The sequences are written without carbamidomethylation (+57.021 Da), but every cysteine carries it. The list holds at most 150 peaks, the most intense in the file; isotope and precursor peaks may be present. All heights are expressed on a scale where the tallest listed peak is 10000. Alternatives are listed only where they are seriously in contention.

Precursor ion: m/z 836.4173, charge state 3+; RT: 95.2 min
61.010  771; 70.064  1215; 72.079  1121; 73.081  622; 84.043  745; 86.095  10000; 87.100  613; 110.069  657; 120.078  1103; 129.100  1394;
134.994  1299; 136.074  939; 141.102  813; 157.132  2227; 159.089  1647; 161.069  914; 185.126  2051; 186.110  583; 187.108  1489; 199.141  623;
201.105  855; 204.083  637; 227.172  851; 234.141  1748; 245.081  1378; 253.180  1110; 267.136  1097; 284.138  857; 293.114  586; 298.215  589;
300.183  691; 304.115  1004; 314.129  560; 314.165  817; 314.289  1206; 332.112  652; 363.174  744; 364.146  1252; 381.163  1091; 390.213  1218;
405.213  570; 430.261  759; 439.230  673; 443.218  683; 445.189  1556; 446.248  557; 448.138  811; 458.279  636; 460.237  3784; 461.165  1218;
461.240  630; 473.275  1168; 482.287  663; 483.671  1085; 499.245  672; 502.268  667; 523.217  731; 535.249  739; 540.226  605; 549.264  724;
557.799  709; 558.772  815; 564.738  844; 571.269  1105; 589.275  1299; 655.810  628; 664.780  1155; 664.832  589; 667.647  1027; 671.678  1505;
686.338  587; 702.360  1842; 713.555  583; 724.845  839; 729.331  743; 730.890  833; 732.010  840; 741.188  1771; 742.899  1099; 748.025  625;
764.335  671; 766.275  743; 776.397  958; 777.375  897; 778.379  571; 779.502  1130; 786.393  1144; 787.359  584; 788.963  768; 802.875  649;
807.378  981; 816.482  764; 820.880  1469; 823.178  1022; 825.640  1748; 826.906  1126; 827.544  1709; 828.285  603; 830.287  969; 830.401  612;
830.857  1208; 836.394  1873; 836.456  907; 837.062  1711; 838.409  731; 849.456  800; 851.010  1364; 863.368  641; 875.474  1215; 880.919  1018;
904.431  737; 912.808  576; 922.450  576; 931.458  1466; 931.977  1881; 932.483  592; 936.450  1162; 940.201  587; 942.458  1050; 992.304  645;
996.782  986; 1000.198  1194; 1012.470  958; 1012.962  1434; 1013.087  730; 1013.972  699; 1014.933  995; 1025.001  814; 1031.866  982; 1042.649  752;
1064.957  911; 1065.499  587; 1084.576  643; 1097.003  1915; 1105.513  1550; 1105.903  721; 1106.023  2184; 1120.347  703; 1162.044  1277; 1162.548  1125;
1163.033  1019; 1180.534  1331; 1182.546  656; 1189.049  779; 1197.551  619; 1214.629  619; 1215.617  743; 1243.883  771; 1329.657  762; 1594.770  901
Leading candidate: LALWYEHLGMLDESFLEPESK, 0.99
Modified residues: none
Molecular formula: C116H171N25O35S
Monoisotopic mass: 2506.2090 Da
Share of listed intensity explained: 36%
Observed mass: 2506.230 Da
Order not shown by the fragments: Y5-E6, L8-L11, S14-F15, P18-E19, S20-K21
Ions assigned: 234.141: y2 | 460.237: y4 | 589.275: y5 | 702.360: y6 | 936.450: y8 | 1065.499: y9 | 1180.534: y10 | 1594.770: y14 | 1012.470: y17(2+) | 1105.513: y18(2+) | 1162.044: y19(2+) | 1197.551: y20(2+) | 185.126: b2 | 298.215: b3 | 776.397: b6 | 786.393: b13(2+) | 129.100: y1-H2O | 443.218: y4-NH3 | 571.269: y5-H2O | 1097.003: y18-NH3(2+) | 1189.049: y20-NH3(2+) | 777.375: b13-H2O(2+) | 820.880: b14-H2O(2+) | 157.132: a2 | 830.401: precursor-H2O(3+) | 364.146: int(ESF) | 445.189: int(LDES) | 70.064: immonium P | 84.043: immonium E-H2O | 86.095: immonium L/I | 110.069: immonium H | 120.078: immonium F | 136.074: immonium Y | 159.089: immonium W | 87.100: immonium L/I M+1 | 461.240: y4 M+1 | 1106.023: y18(2+) M+1 | 1162.548: y19(2+) M+1

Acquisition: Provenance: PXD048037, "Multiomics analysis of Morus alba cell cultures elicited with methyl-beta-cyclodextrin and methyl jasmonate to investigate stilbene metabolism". The sample was obtained from Morus alba. Lyophilized cells washed, phenol protein extraction, methanol/ammonium acetate precipitation, trypsin digestion, C18 cleanup; Agilent 1290 UHPLC with AdvanceBio Peptide mapping column, 3-40% ACN gradient, 6550 iFunnel Q-TOF, Auto MS/MS top 20, label-free. Experimental condition: material: suspension culture cells; extract: total protein, phenol extraction, tryptic digest; time: 24 h. The peptides result from digestion with trypsin. The mass spectrometer used was 6550 iFunnel Q-TOF LC/MS, with CID as the fragmentation method.